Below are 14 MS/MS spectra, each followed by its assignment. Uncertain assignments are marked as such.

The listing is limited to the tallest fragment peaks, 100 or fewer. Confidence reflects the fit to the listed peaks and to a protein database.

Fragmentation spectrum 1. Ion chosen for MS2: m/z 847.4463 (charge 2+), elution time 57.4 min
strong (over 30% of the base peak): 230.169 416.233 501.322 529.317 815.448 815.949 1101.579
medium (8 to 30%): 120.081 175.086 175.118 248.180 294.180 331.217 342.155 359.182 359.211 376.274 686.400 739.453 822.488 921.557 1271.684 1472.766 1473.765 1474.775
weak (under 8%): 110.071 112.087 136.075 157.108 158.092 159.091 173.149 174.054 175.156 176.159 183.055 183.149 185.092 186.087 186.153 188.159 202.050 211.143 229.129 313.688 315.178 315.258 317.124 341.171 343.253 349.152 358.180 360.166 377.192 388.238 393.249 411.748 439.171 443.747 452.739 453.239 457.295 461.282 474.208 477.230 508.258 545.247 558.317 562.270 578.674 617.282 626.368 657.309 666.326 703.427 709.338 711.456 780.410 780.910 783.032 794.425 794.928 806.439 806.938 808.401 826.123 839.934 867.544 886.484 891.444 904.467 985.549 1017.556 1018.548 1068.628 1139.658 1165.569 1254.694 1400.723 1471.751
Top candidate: [TMT6plex]-EGLPLM[Oxidation]VFANW[Oxidation]R (90%)
Annotation:
175.118	y1
377.192	y2
562.270	y4
709.338	y5
808.401	y6
1165.569	y9
359.211	b1
416.233	b2
529.317	b3
626.368	b4
739.453	b5
886.484	b6
985.549	b7
157.108	y1-H2O
158.092	y1-NH3
359.182	y2-H2O
360.166	y2-NH3
474.208	y3-NH3
545.247	y4-NH3
891.444	y7-CH4SO
1101.579	y9-CH4SO
1271.684	y11-CH4SO
822.488	b6-CH4SO
921.557	b7-CH4SO
1068.628	b8-CH4SO
1139.658	b9-CH4SO
331.217	a1
388.238	a2
501.322	a3
711.456	a5
815.448	prec-CH4SO 2+
358.180	PLM[Oxidation] internal
112.087	imm(R-NH3)
120.081	imm(F)
159.091	imm(W)
230.169	whole tag
815.949	prec-CH4SO 2+ M+1

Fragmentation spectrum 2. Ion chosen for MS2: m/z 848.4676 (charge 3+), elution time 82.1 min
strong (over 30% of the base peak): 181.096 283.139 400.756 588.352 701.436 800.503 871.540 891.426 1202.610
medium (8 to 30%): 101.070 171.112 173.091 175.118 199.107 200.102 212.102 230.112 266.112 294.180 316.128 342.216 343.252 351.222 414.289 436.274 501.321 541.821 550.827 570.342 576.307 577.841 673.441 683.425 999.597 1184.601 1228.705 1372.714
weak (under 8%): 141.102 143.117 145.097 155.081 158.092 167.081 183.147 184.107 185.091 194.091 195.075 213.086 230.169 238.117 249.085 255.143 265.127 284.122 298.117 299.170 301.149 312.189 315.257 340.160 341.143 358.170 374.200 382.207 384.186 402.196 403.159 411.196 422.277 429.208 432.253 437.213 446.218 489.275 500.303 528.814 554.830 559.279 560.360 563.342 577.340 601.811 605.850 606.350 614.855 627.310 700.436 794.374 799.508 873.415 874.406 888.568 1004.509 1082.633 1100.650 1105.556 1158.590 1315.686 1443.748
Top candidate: [TMT6plex]-IASSIVAQTAGIPTLPW[Dioxidation]SGSGLR (90%)
Annotation:
175.118	y1
432.253	y4
489.275	y5
576.307	y6
794.374	y7
891.426	y8
446.218	y8 2+
1004.509	y9
1105.556	y10
1202.610	y11
601.811	y11 2+
1315.686	y12
1372.714	y13
1443.748	y14
343.252	b1
414.289	b2
501.321	b3
588.352	b4
701.436	b5
800.503	b6
871.540	b7
999.597	b8
1100.650	b9
1228.705	b11
158.092	y1-NH3
559.279	y6-NH3
873.415	y8-H2O
874.406	y8-NH3
437.213	y8-H2O 2+
1184.601	y11-H2O
570.342	b4-H2O
683.425	b5-H2O
1082.633	b9-H2O
315.257	a1
560.360	a4
673.441	a5
143.117	VA-CO internal
145.097	TA-CO internal
155.081	TA-H2O internal
171.112	VA internal
173.091	TA internal
181.096	PT-H2O internal
199.107	PT internal
200.102	AQ internal
212.102	QT-H2O internal
230.112	QT internal
283.139	AQT-H2O internal
294.180	IPT-H2O internal
299.170	VAQ internal
301.149	AQT internal
312.189	IPT internal
316.128	PW[Dioxidation] internal
358.170	QTAG internal
403.159	PW[Dioxidation]S internal
429.208	LPW[Dioxidation] internal
627.310	PTLPW[Dioxidation] internal
101.070	imm(Q)
230.169	whole tag

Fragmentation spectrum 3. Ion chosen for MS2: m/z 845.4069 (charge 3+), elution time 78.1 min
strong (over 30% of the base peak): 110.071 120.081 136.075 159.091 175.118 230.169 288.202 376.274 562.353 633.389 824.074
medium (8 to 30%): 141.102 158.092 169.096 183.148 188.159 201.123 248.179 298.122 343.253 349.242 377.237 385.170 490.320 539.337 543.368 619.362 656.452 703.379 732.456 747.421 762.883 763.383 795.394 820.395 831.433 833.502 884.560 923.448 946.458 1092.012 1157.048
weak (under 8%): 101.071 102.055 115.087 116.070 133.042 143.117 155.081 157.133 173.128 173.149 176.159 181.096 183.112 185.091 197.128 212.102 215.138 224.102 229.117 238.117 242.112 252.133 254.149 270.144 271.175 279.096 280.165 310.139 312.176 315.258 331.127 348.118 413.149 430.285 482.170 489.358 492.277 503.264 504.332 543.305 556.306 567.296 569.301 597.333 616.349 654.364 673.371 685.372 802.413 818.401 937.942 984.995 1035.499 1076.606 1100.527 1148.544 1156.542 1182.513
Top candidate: [TMT6plex]-FLEQVHQLYDDSFPM[Oxidation]EIR + a sodium ion in place of a proton (+21.982 Da) (site open) (90%)
Annotation:
175.118	y1
288.202	y2
377.237	b1
490.320	b2
619.362	b3
747.421	b4
492.277	b6 2+
556.306	b7 2+
762.883	b10 2+
820.395	b11 2+
158.092	y1-NH3
271.175	y2-NH3
597.333	y5-CH4SO
831.433	y7-CH4SO
946.458	y8-CH4SO
685.372	b9-H2O 2+
349.242	a1
824.074	prec-CH4SO 3+
101.071	imm(Q)
102.055	imm(E)
110.071	imm(H)
120.081	imm(F)
136.075	imm(Y)
230.169	whole tag
763.383	b10 2+ M+1

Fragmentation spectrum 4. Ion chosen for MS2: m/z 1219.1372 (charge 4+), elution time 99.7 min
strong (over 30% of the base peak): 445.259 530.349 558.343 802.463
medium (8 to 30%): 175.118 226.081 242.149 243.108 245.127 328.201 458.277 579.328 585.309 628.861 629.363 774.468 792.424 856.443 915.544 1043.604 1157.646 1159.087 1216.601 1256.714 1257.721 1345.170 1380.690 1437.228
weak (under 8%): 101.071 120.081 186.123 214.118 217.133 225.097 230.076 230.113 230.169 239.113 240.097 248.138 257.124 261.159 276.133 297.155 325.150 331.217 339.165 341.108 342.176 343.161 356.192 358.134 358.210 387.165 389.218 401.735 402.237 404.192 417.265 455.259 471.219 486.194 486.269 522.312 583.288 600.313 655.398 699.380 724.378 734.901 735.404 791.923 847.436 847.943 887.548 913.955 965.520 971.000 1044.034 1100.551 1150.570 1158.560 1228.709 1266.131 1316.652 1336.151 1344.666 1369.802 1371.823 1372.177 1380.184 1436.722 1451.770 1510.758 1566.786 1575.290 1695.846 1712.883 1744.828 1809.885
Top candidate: [TMT6plex]-TNIPFLQNVLNNQQFLAGTVDTQ[Deamidated]FIDENPELFQLRPAQNR (85%); alternatively something unlisted (15%)
Annotation:
175.118	y1
585.309	y5
734.901	y12 2+
791.923	y13 2+
856.443	y14 2+
913.955	y15 2+
1044.034	y17 2+
1159.087	y19 2+
1216.601	y20 2+
1266.131	y21 2+
1316.652	y22 2+
1345.170	y23 2+
1380.690	y24 2+
1437.228	y25 2+
1510.758	y26 2+
1695.846	y29 2+
331.217	b1
445.259	b2
558.343	b3
655.398	b4
802.463	b5
915.544	b6
1043.604	b7
1157.646	b8
1256.714	b9
1369.802	b10
724.378	y6-NH3
965.520	y8-NH3
1451.770	y12-NH3
847.436	y14-H2O 2+
847.943	y14-NH3 2+
1809.885	y15-NH3
1150.570	y19-NH3 2+
1336.151	y23-H2O 2+
1372.177	y24-NH3 2+
417.265	a2
530.349	a3
774.468	a5
887.548	a6
186.123	NV-CO internal
214.118	NV internal
217.133	PF-CO internal
230.113	AGT internal
242.149	LQ internal
243.108	QN internal
245.127	PF internal
248.138	QF-CO internal
257.124	QQ internal
261.159	FL internal
276.133	QF internal
297.155	PAQ internal
342.176	QNV internal
356.192	LQN internal
358.210	IPF internal
389.218	FLQ internal
404.192	QQF internal
455.259	LQNV internal
486.269	PFLQ internal
600.313	PFLQN internal
699.380	PFLQNV internal
101.071	imm(Q)
120.081	imm(F)
230.169	whole tag
735.404	y12 2+ M+1
792.424	y13 2+ M+1
1257.721	b9 M+1

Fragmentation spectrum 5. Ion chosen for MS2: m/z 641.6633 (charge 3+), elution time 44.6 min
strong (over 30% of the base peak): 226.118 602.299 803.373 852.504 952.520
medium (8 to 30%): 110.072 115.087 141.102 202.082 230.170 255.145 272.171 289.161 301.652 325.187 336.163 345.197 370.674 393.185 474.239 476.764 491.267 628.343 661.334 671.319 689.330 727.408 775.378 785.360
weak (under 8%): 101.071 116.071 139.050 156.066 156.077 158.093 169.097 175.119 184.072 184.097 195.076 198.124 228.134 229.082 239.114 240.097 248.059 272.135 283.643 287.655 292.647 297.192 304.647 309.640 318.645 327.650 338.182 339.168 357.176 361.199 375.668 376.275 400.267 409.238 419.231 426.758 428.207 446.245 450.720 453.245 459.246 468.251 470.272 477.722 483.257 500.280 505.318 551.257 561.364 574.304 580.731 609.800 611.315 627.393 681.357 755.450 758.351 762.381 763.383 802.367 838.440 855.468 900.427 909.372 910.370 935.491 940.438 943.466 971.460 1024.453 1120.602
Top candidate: [TMT6plex]-DEQSNPAPQVQK[Succinyl]PR (90%)
Annotation:
175.119	y1
272.171	y2
500.280	y3
628.343	y4
727.408	y5
855.468	y6
952.520	y7
476.764	y7 2+
1120.602	y9
345.197	b1
474.239	b2
602.299	b3
689.330	b4
803.373	b5
900.427	b6
971.460	b7
158.093	y1-NH3
255.145	y2-NH3
483.257	y3-NH3
611.315	y4-NH3
838.440	y6-NH3
935.491	y7-NH3
468.251	y7-NH3 2+
671.319	b4-H2O
785.360	b5-H2O
446.245	a2
574.304	a3
661.334	a4
775.378	a5
943.466	a7
141.102	PA-CO internal
169.097	PA internal
184.072	SN-H2O internal
198.124	PQ-CO internal
202.082	SN internal
226.118	PQ internal
228.134	QV internal
325.187	PQV internal
357.176	QK[Succinyl] internal
453.245	PQVQ internal
681.357	PQVQK[Succinyl] internal
101.071	imm(Q)
230.170	whole tag

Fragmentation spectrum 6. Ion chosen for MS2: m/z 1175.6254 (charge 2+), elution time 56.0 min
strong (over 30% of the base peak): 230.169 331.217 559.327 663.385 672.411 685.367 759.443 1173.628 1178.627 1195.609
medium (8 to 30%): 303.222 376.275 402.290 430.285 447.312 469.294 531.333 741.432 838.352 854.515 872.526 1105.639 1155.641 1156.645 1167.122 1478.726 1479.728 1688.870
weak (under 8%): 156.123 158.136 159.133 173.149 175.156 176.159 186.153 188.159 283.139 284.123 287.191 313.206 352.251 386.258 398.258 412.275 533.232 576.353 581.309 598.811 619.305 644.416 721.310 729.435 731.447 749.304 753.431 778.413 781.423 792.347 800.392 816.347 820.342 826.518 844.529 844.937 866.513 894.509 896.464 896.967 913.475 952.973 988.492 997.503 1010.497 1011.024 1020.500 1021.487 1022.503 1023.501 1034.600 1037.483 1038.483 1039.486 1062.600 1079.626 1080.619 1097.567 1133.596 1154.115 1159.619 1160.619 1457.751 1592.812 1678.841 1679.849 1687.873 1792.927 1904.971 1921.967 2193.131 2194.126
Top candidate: [TMT6plex]-TVELSIPADPANLDSEAK[TMT6plex] and a sodium ion in place of a proton (+21.982 Da), position not fixed by the fragments (90%)
Annotation:
376.275	y1
447.312	y2
576.353	y3
663.385	y4
800.392	y5
913.475	y6
1195.609	y9
1478.726	y12
1678.841	y14
896.464	y15 2+
331.217	b1
430.285	b2
559.327	b3
672.411	b4
759.443	b5
872.526	b6
1155.641	b9
1687.873	b14
1010.497	y7-NH3
412.275	b2-H2O
741.432	b5-H2O
854.515	b6-H2O
303.222	a1
402.290	a2
531.333	a3
644.416	a4
731.447	a5
844.529	a6
1167.122	prec-NH3 2+
283.139	PAN internal
284.123	PAD internal
533.232	PANLD[Cation:Na] internal
230.169	whole tag
1156.645	b9 M+1
1479.728	y12 M+1

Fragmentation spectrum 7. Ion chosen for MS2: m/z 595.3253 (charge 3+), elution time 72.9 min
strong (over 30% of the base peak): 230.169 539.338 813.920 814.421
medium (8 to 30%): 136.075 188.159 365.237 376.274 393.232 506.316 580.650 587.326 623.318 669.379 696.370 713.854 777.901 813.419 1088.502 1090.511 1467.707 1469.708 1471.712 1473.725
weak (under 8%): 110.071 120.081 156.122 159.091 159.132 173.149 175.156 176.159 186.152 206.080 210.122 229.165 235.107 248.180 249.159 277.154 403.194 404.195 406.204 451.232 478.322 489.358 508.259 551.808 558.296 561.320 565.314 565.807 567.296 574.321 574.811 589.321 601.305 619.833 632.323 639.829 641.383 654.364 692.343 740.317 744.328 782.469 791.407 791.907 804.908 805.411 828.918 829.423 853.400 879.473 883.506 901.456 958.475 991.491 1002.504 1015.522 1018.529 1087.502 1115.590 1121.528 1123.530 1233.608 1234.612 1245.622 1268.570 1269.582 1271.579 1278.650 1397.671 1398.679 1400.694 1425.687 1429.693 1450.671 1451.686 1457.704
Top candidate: [TMT6plex]-YLYLTPQDYK[TMT6plex], carrying a sodium ion in place of a proton (+21.982 Da) at an undetermined site (90%)
Annotation:
376.274	y1
539.338	y2
901.456	y5
451.232	y5 2+
1002.504	y6
1115.590	y7
558.296	y7 2+
1278.650	y8
639.829	y8 2+
696.370	y9 2+
393.232	b1
506.316	b2
669.379	b3
782.469	b4
883.506	b5
1245.622	b8
365.237	a1
478.322	a2
641.383	a3
589.321	prec-H2O 3+
136.075	imm(Y)
230.169	whole tag

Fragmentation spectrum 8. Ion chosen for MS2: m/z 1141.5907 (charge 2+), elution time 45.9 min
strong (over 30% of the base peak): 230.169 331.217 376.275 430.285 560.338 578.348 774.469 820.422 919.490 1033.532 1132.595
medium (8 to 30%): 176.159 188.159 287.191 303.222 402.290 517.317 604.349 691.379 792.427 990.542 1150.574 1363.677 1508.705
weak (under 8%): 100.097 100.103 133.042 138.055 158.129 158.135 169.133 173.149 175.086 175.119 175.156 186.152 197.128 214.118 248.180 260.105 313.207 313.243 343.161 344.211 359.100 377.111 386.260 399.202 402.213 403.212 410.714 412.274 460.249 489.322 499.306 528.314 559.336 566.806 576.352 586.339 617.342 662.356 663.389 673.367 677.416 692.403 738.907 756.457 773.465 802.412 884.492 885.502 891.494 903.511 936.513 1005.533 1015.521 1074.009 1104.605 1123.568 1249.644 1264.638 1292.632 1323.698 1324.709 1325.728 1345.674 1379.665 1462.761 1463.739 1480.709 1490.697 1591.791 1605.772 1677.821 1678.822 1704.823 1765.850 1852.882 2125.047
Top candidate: [TMT6plex]-TVSSSEVNVC[Carbamidomethyl]SEPVW[Oxidation]K[TMT6plex] (90%)
Annotation:
376.275	y1
578.348	y2
677.416	y3
774.469	y4
903.511	y5
990.542	y6
1150.574	y7
1249.644	y8
1363.677	y9
1462.761	y10
1591.791	y11
1678.822	y12
1765.850	y13
1852.882	y14
331.217	b1
430.285	b2
517.317	b3
604.349	b4
691.379	b5
820.422	b6
919.490	b7
1033.532	b8
1132.595	b9
1292.632	b10
1379.665	b11
1508.705	b12
1704.823	b14
560.338	y2-H2O
756.457	y4-H2O
885.502	y5-H2O
1345.674	y9-H2O
412.274	b2-H2O
499.306	b3-H2O
586.339	b4-H2O
673.367	b5-H2O
802.412	b6-H2O
1015.521	b8-H2O
1490.697	b12-H2O
303.222	a1
402.290	a2
489.322	a3
576.352	a4
663.389	a5
792.427	a6
891.494	a7
1005.533	a8
1104.605	a9
1264.638	a10
1480.709	a12
169.133	PV-CO internal
197.128	PV internal
214.118	VN internal
260.105	VC[Carbamidomethyl] internal
343.161	EVN internal
359.100	C[Carbamidomethyl]SE-H2O internal
377.111	C[Carbamidomethyl]SE internal
399.202	PVW[Oxidation] internal
133.042	imm(C(cam))
230.169	whole tag

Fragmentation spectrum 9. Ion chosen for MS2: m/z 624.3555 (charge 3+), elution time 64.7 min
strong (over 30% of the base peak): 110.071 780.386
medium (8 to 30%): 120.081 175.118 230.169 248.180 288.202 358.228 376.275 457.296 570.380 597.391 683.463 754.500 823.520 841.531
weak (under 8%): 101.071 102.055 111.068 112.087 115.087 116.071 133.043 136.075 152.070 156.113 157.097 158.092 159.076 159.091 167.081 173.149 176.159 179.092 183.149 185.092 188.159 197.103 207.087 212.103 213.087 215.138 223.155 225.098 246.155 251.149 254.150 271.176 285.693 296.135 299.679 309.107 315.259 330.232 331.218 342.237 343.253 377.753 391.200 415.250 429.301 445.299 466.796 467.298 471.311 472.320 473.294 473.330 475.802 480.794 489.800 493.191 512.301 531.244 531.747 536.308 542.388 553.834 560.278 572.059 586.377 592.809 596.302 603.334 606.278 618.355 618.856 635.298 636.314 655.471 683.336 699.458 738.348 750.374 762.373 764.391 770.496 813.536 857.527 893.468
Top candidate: unknown

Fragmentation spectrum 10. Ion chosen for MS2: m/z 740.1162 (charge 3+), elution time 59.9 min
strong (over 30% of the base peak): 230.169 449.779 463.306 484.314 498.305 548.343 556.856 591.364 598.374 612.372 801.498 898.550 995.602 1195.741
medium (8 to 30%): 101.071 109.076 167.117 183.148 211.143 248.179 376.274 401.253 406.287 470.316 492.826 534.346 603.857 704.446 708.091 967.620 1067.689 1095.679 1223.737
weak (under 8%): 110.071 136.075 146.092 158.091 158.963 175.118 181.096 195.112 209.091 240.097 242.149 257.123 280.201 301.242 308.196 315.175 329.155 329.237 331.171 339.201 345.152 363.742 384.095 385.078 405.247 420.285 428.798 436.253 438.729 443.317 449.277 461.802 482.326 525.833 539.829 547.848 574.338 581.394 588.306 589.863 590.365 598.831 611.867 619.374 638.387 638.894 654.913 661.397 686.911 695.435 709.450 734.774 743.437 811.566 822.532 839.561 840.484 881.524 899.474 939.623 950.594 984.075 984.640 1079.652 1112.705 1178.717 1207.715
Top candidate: [TMT6plex]-VR[Methyl]INLQQQPPPLQSK[TMT6plex] (90%)
Annotation:
376.274	y1
463.306	y2
591.364	y3
704.446	y4
801.498	y5
401.253	y5 2+
898.550	y6
449.779	y6 2+
995.602	y7
498.305	y7 2+
329.237	b1
363.742	b4 2+
839.561	b5
420.285	b5 2+
967.620	b6
484.314	b6 2+
1095.679	b7
548.343	b7 2+
1223.737	b8
612.372	b8 2+
574.338	y3-NH3
881.524	y6-NH3
482.326	b2-NH3
709.450	b4-NH3
822.532	b5-NH3
950.594	b6-NH3
539.829	b7-NH3 2+
603.857	b8-NH3 2+
301.242	a1
811.566	a5
939.623	a6
1067.689	a7
1195.741	a8
167.117	PP-CO internal
183.148	PL-CO internal
195.112	PP internal
211.143	PL internal
242.149	LQ internal
257.123	QQ internal
308.196	PPL internal
339.201	PLQ internal
405.247	PPPL internal
436.253	PPLQ internal
101.071	imm(Q)
230.169	whole tag

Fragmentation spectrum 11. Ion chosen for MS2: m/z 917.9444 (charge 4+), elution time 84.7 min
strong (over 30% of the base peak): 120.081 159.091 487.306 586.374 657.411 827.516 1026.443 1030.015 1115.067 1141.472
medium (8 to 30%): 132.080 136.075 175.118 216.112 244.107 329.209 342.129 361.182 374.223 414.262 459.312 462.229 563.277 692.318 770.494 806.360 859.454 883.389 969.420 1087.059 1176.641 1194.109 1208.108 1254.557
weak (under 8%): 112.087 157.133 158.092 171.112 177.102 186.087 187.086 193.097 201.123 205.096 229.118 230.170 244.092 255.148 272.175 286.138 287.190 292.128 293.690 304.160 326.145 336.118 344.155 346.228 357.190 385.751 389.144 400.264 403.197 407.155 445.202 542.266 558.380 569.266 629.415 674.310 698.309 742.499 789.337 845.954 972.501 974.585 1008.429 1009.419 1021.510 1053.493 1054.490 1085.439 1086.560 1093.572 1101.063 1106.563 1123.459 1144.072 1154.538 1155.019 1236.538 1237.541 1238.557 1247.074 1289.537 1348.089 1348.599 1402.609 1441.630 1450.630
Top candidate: [TMT6plex]-GSLVALGFSDGQEARPEDIGWLN[Deamidated]GYNETTGER (99%)
Annotation:
175.118	y1
304.160	y2
361.182	y3
462.229	y4
563.277	y5
692.318	y6
806.360	y7
969.420	y8
1026.443	y9
1141.472	y10
1254.557	y11
1054.490	y18 2+
1247.074	y22 2+
1348.089	y24 2+
287.190	b1
374.223	b2
487.306	b3
586.374	b4
657.411	b5
770.494	b6
827.516	b7
974.585	b8
1176.641	b10
859.454	b15 2+
972.501	b17 2+
1030.015	b18 2+
1086.560	b19 2+
1115.067	b20 2+
1208.108	b21 2+
158.092	y1-NH3
344.155	y3-NH3
445.202	y4-NH3
674.310	y6-H2O
789.337	y7-NH3
1008.429	y9-H2O
1009.419	y9-NH3
1123.459	y10-H2O
1236.538	y11-H2O
1238.557	y22-NH3 2+
1441.630	y26-NH3 2+
1021.510	b18-NH3 2+
1106.563	b20-NH3 2+
346.228	a2
459.312	a3
558.380	a4
629.415	a5
742.499	a6
171.112	VA internal
177.102	GF-CO internal
186.087	GQ internal
201.123	SL internal
205.096	GF internal
216.112	GW-CO internal
229.118	DI internal
244.092	NE internal
244.107	GW internal
286.138	DIG internal
292.128	GFS internal
336.118	N[Deamidated]GY internal
342.129	PED internal
357.190	EAR internal
389.144	YNE-H2O internal
407.155	YNE internal
698.309	PEDIGW internal
112.087	imm(R-NH3)
120.081	imm(F)
136.075	imm(Y)
159.091	imm(W)
230.170	whole tag
1087.059	b19 2+ M+1
1237.541	y11-H2O M+1
1348.599	y24 2+ M+1

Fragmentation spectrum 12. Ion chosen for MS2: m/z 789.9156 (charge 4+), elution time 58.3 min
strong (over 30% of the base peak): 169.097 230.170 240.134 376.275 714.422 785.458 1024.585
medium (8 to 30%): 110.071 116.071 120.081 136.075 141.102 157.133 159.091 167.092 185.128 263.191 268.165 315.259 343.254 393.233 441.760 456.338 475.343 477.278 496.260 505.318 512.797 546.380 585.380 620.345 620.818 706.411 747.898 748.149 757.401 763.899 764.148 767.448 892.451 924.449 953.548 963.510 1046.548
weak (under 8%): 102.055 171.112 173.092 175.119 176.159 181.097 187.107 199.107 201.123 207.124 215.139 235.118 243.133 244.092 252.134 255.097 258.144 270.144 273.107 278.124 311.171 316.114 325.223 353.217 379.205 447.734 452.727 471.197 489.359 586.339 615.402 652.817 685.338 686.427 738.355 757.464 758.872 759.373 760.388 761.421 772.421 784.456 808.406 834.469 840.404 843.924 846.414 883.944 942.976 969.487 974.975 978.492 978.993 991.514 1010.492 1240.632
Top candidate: [TMT6plex]-IIEEAPAAIATPAVFEH[Carbamidomethyl]M[Oxidation]EQC[Carbamidomethyl]AVK[TMT6plex] (90%)
Annotation:
376.275	y1
475.343	y2
546.380	y3
706.411	y4
834.469	y5
963.510	y6
652.817	y8 2+
840.404	y11 2+
924.449	y13 2+
974.975	y14 2+
1010.492	y15 2+
343.254	b1
456.338	b2
585.380	b3
714.422	b4
785.458	b5
953.548	b7
1024.585	b8
1046.548	y7-CH4SO
1240.632	y8-CH4SO
620.818	y8-CH4SO 2+
808.406	y11-CH4SO 2+
892.451	y13-CH4SO 2+
942.976	y14-CH4SO 2+
978.492	y15-CH4SO 2+
767.448	b5-H2O
315.259	a1
686.427	a4
757.464	a5
240.134	APA internal
252.134	ATP-H2O internal
268.165	PAV internal
270.144	ATP internal
311.171	APAA internal
353.217	PAAI internal
471.197	FEH[Carbamidomethyl] internal
738.355	PAVFEH[Carbamidomethyl] internal
102.055	imm(E)
110.071	imm(H)
120.081	imm(F)
230.170	whole tag
978.993	y15-CH4SO 2+ M+1

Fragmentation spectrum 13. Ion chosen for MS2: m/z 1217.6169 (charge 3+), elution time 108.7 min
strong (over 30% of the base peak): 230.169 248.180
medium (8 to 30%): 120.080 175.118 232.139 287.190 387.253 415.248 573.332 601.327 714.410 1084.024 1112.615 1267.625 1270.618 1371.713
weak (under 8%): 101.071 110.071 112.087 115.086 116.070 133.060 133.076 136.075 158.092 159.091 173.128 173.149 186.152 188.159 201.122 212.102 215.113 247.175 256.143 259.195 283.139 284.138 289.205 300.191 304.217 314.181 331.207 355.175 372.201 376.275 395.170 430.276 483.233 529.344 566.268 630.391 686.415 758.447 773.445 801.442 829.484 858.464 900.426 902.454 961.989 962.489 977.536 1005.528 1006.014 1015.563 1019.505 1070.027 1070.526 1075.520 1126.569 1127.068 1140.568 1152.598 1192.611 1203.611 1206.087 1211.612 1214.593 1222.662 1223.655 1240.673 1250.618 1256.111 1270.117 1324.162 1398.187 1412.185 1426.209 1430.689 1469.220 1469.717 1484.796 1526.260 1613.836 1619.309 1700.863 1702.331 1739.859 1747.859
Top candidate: [TMT6plex]-GQWLSGFFDYGSFSEIMQPWAQTVVVGRAR selected as M+2 (90%)
Annotation:
175.118	y1
287.190	b1
415.248	b2
601.327	b3
714.410	b4
801.442	b5
858.464	b6
1005.528	b7
1152.598	b8
1267.625	b9
1430.689	b10
1702.331	b28 2+
158.092	y1-NH3
259.195	a1
387.253	a2
573.332	a3
686.415	a4
773.445	a5
977.536	a7
300.191	TVV internal
355.175	PWA internal
483.233	QPWA internal
101.071	imm(Q)
112.087	imm(R-NH3)
120.080	imm(F)
136.075	imm(Y)
159.091	imm(W)
230.169	whole tag

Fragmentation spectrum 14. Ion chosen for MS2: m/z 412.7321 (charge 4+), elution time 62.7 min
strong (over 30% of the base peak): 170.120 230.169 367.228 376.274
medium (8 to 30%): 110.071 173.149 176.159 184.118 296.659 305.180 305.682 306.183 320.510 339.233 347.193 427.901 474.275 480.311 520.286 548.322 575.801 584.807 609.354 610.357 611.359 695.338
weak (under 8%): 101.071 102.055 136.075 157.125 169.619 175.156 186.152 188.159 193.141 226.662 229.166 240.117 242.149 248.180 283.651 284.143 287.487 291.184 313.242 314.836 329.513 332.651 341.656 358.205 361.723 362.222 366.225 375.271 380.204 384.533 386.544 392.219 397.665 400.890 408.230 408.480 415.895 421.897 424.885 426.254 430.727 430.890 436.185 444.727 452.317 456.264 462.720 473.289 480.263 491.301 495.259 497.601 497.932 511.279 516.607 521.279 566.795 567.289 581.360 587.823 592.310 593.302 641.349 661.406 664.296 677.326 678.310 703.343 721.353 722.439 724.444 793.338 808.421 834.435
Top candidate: none found

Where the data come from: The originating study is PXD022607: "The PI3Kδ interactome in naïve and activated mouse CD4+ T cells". This one is from Mus musculus. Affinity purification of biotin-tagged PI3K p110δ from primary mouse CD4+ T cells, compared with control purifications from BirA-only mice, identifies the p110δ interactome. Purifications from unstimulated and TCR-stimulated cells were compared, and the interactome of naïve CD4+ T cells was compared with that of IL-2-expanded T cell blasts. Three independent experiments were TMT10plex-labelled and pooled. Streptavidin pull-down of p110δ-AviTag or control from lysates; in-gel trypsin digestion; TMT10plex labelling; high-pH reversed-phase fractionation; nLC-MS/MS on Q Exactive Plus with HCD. The sample: material: CD4+ T cell blasts; extract: streptavidin affinity purification; mixed: p110δ-AviTag vs control pull-down, unstimulated vs TCR-stimulated. Proteins were cut into peptides with trypsin. The measurements used Q Exactive Plus as the mass spectrometer and HCD for fragmentation.